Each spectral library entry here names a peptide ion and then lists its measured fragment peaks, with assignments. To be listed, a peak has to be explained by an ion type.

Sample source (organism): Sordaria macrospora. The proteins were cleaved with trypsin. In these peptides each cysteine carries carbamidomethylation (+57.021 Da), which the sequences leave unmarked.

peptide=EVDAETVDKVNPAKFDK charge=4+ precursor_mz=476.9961
147.113 (0.28) (y1)
159.076 (0.99) (internal-DA-CO)
187.071 (0.68) (internal-DA)
201.123 (0.79) (a2)
211.108 (0.41) (b2-H2O)
229.118 (0.19) (b2)
244.129 (0.22) (y2-H2O)
262.140 (0.19) (y2)
326.135 (0.22) (b3-H2O)
409.208 (0.37) (y3)
537.305 (0.21) (y4)
705.392 (1.00) (y6)
819.436 (0.53) (y7)
918.501 (0.40) (y8)
1046.597 (0.33) (y9)
1143.609 (0.15) (y10-H2O)
1161.619 (0.87) (y10)
1260.693 (0.47) (y11)
1472.772 (0.74) (y13-H2O)
1490.786 (0.41) (y13)
Reliability: high

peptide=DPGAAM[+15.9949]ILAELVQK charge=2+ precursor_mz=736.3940
129.102 (0.19) (y1-H2O)
130.087 (0.15) (y1-NH3)
147.113 (0.29) (y1)
185.093 (0.48) (a2)
213.087 (0.47) (b2)
228.134 (0.13) (internal-VQ)
252.098 (0.18) (b3-H2O)
257.161 (0.25) (y2-H2O)
258.145 (0.59) (y2-NH3)
270.108 (1.00) (b3)
275.172 (0.45) (y2)
297.157 (0.16) (internal-PGAA)
313.150 (0.14) (a4)
314.174 (0.14) (internal-LAE)
341.145 (0.87) (b4)
374.238 (0.24) (y3)
412.184 (0.55) (b5)
487.325 (0.42) (y4)
559.217 (0.60) (b6)
616.364 (0.18) (y5)
672.299 (0.28) (b7)
678.880 (0.18) (y13++)
687.401 (0.55) (y6)
800.484 (0.76) (y7)
856.412 (0.14) (b9)
913.567 (0.55) (y8)
985.481 (0.17) (b10)
1060.606 (0.48) (y9)
1131.631 (0.74) (y10)
Reliability: high

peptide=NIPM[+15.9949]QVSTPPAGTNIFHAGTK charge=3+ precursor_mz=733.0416
200.139 (0.72) (a2)
228.134 (0.14) (b2)
245.095 (0.29) (internal-PM[+15.9949])
266.150 (0.05) (internal-PPA)
305.182 (0.07) (y3)
373.155 (0.29) (internal-PM[+15.9949]Q)
375.167 (0.03) (internal-M[+15.9949]QV)
376.217 (0.12) (y4)
472.222 (0.38) (b4)
513.279 (0.14) (y5)
559.251 (0.03) (internal-PM[+15.9949]QVS)
660.337 (0.42) (y6)
773.424 (0.11) (y7)
887.461 (0.20) (y8)
988.511 (0.09) (y9)
1045.540 (0.34) (y10)
1116.566 (0.13) (y11)
1195.607 (0.07) (y12-H2O)
1196.610 (0.08) (y12-NH3)
1213.632 (0.47) (y12)
1293.653 (0.07) (y13-NH3)
1310.685 (1.00) (y13)
1498.760 (0.04) (y15)
Reliability: high

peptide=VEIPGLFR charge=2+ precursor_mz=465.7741
70.064 (0.04) (immonium P)
72.081 (0.18) (immonium V)
86.097 (0.22) (immonium L/I)
102.055 (0.02) (immonium E)
155.082 (0.02) (internal-PG)
175.119 (0.06) (y1)
201.123 (0.32) (a2)
229.118 (0.79) (b2)
268.165 (0.04) (internal-IPG)
295.176 (0.23) (y5++)
305.161 (0.01) (y2-NH3)
342.202 (0.02) (b3)
351.719 (0.01) (y6++)
415.236 (0.01) (internal-PGLF)
492.295 (0.08) (y4)
572.319 (0.05) (y5-NH3)
589.345 (1.00) (y5)
702.430 (0.18) (y6)
831.472 (0.04) (y7)
Reliability: high